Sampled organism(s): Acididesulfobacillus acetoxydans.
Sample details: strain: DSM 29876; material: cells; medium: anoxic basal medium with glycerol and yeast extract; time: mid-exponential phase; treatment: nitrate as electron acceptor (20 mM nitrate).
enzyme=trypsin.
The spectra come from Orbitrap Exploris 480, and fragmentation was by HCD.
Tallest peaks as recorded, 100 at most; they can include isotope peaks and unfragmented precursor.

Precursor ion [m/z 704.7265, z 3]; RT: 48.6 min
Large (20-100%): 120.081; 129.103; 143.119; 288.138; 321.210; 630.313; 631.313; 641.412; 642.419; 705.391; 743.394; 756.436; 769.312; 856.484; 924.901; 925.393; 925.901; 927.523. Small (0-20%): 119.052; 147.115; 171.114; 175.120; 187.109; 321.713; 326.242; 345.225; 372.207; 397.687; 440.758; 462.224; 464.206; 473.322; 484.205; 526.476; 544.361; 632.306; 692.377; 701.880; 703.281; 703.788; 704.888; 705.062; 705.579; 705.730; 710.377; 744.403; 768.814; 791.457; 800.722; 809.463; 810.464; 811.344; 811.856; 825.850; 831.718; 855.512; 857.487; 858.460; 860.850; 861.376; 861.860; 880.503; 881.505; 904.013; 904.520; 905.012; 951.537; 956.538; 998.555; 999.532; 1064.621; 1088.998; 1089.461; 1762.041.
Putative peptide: ASFPPLGLMTVAAILPADAEK (0.90)
Molecular formula: C97H158N22O28S
Explained intensity: 32%
Bonds covered: 8 of 20
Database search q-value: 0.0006
Protein: Cobalamin (Vitamin B12)-binding domain protein (DEACI_2404, A0A8S0XBX1)
Position in protein: 28-48
Order taken from the database: A1-F3, P4-V11, P16-A17, D18-E20
Peak assignments:
120.08  immonium F
129.10  y1-18
147.12  y1
288.14  b3-18
372.21  y7(2+)
462.22  y4
484.21  int. PADAE
630.31  y6
631.31  y6 isotope
743.39  y7
744.40  y7 isotope
856.48  y8
857.49  y8 isotope
904.01  y18(2+)
904.52  y18(2+) isotope
927.52  y9
998.56  y10